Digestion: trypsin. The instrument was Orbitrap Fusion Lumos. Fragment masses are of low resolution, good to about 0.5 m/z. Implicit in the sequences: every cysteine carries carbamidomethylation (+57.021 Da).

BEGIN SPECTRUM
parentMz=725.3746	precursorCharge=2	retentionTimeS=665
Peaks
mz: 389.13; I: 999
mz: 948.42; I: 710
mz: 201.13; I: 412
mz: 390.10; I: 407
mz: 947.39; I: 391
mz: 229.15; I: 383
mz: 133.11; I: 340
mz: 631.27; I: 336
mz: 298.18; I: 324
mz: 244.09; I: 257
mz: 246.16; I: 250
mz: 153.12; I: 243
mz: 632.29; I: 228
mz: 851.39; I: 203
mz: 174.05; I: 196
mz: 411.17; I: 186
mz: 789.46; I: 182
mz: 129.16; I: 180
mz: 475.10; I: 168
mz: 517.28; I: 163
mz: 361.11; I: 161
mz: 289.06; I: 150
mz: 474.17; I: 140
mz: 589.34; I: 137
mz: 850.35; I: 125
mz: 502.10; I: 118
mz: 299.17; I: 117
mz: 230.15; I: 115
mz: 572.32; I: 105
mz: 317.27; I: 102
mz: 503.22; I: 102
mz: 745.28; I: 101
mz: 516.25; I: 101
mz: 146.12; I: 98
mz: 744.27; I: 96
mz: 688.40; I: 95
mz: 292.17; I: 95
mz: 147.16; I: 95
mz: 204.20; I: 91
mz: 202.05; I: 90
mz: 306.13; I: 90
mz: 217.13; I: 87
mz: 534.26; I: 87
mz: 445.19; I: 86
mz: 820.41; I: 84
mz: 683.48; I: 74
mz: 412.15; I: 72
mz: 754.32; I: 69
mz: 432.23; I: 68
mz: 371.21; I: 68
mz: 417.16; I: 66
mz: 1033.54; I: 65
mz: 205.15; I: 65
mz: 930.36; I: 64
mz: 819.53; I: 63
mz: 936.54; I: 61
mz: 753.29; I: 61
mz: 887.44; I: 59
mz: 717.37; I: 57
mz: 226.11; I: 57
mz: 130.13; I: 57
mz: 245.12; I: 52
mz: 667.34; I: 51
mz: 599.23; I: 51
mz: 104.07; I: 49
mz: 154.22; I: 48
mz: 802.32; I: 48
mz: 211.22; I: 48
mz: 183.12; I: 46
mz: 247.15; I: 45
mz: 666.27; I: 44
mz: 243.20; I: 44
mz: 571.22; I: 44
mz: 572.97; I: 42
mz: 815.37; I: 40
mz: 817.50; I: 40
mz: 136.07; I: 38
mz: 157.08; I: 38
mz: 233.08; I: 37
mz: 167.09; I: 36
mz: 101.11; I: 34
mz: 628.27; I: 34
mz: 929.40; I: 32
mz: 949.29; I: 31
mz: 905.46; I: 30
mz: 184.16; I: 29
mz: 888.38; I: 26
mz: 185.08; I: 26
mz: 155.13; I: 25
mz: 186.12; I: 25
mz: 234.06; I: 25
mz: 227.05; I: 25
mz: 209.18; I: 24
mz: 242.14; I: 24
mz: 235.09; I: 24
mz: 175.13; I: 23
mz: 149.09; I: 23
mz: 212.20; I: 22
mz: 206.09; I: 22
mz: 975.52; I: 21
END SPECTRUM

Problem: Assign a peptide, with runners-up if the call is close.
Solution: [+42.0106]-MDQPFTVNSLKK
Assignment confidence: very strong, 99%

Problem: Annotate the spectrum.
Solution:
589.34,y5
688.40,y6
789.46,y7
936.54,y8
1033.54,y9
517.28,y9^2+
174.05,b1
289.06,b2
417.16,b3
975.52,b8
371.21,y3-NH3
744.27,b6-H2O
745.28,b6-NH3
146.12,a1
389.13,a3
572.32,y5-NH3 or y10-H2O^2+
104.07,imm(M)

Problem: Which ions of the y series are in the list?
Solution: y5, y6, y7, y8 and y9.

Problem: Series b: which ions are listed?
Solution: b1, b2, b3 and b8.

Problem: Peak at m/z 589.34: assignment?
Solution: The peak at m/z 589.34 comes from y5, that is, the last 5 residues (NSLKK), charge 1+.

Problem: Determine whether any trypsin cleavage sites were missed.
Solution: Yes: after K11 (1 in all).